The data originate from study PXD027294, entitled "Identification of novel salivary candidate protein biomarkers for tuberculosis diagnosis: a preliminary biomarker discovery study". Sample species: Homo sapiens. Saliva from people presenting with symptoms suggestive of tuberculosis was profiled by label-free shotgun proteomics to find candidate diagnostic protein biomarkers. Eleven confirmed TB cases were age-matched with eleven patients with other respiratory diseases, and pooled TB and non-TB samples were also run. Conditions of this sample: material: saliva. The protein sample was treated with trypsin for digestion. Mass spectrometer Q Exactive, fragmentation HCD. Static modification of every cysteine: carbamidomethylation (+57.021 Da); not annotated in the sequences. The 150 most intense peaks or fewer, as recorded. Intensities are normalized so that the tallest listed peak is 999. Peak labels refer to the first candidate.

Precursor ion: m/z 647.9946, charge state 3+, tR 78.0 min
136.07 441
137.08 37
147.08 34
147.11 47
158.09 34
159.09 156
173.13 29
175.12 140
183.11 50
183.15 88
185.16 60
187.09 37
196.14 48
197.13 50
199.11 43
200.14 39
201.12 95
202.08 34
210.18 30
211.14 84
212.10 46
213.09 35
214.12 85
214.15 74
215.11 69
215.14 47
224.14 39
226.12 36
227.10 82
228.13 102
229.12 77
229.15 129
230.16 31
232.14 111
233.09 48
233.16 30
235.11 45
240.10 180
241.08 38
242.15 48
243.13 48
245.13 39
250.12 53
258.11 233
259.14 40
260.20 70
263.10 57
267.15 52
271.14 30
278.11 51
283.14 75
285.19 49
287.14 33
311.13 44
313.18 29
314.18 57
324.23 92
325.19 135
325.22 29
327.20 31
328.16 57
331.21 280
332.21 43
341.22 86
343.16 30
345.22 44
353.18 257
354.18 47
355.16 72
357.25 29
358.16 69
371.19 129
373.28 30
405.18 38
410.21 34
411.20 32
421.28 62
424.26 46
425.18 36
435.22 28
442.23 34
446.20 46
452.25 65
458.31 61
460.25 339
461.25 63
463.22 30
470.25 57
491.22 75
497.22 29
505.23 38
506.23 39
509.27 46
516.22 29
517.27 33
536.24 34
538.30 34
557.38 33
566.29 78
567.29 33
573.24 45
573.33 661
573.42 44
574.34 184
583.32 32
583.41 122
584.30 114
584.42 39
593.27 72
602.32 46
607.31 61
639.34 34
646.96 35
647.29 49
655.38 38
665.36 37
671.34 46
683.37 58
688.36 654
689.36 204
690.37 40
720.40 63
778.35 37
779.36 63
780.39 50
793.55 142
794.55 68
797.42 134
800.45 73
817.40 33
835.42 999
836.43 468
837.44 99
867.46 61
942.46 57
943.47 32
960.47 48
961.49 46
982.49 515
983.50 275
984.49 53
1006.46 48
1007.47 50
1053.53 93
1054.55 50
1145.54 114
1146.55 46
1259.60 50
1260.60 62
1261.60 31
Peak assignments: 175.12 = y1 +R; 232.14 = y2 +G; 331.21 = y3 +V; 460.25 = y4 +E; 573.33 = y5 +I; 688.36 = y6 +D; 835.42 = y7 +F; 982.49 = y8 +F; 1259.60 = y10 +NY; 258.11 = b2 +EQ; 371.19 = b3 +I; 470.25 = b4 +V; 584.30 = b6 +GG; 683.37 = b7 +V; 797.42 = b8 +N; 960.47 = b9 +Y; 158.09 = y1-NH3; 215.11 = y2-NH3; 314.18 = y3-NH3; 442.23 = y4-H2O; 671.34 = y6-NH3; 240.10 = b2-H2O; 241.08 = b2-NH3; 353.18 = b3-H2O; 452.25 = b4-H2O; 509.27 = b5-H2O; 566.29 = b6-H2O; 665.36 = b7-H2O; 780.39 = b8-NH3; 942.46 = b9-H2O; 655.38 = a7; 201.12 = internal DI-CO; 214.12 = internal VN; 214.15 = internal QI-CO; 215.14 = internal IE-CO; 229.12 = internal DI; 235.11 = internal FD-CO; 242.15 = internal QI; 243.13 = internal IE; 250.12 = internal NY-CO; 263.10 = internal FD; 271.14 = internal GVN; 278.11 = internal NY; 283.14 = internal YF-CO; 311.13 = internal YF; 313.18 = internal VGGV; 327.20 = internal IVGG; 328.16 = internal GGVN; 341.22 = internal QIV; 358.16 = internal DIE; 425.18 = internal NYF; 505.23 = internal FDIE; 136.07 = Imm-Y; 137.08 = Imm-Y M+1; 332.21 = y3 M+1; 354.18 = b3-H2O M+1; 461.25 = y4 M+1; 574.34 = y5 M+1; 689.36 = y6 M+1; 690.37 = y6 M+2; 836.43 = y7 M+1; 837.44 = y7 M+2; 983.50 = y8 M+1; 984.49 = y8 M+2; 1260.60 = y10 M+1; 1261.60 = y10 M+2
Leading candidate: EQIVGGVNYFFDIEVGR
Conf.: almost certain, 99%
Chemical formula: C89H132N22O27 | Monoisotopic mass: 1940.9632 Da | Explained intensity: 66% | Bond coverage: 14 of 16 | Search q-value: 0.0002 | Protein match: Cystatin-SA (CST2, P09228) | Position in protein: 75-91 | Taxon: Homo sapiens | Neutral mass: 1940.962 Da